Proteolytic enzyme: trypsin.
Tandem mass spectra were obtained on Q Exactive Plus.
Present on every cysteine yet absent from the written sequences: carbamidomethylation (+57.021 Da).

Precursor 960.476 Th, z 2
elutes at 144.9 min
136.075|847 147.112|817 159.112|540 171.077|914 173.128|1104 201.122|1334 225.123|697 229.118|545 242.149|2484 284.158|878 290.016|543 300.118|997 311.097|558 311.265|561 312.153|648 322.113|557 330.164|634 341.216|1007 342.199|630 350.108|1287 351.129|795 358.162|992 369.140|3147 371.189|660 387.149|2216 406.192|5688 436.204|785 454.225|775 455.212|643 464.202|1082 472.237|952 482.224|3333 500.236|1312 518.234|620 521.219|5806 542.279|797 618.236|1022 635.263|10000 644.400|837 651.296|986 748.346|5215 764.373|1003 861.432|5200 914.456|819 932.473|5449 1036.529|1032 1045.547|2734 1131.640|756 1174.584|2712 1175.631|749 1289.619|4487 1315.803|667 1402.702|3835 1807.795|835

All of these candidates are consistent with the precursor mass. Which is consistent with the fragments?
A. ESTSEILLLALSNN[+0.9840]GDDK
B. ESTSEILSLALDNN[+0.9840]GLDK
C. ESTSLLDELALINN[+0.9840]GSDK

Best fit: C

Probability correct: 0.99
Fragment matches:
635.263	y6
521.219	y5
406.192	y4
932.473	y9
748.346	y7
861.432	y8
1289.619	y12
1402.702	y13
1045.547	y10
1174.584	y11
387.149	b4-H2O
201.122	int(SL)
500.236	b5-H2O
173.128	int(SL-CO)
618.236	y6-NH3
341.216	int(LIN)
300.118	b3-H2O
358.162	int(LDE)
914.456	y9-H2O
147.112	y1
342.199	int(LLD)
229.118	int(LD)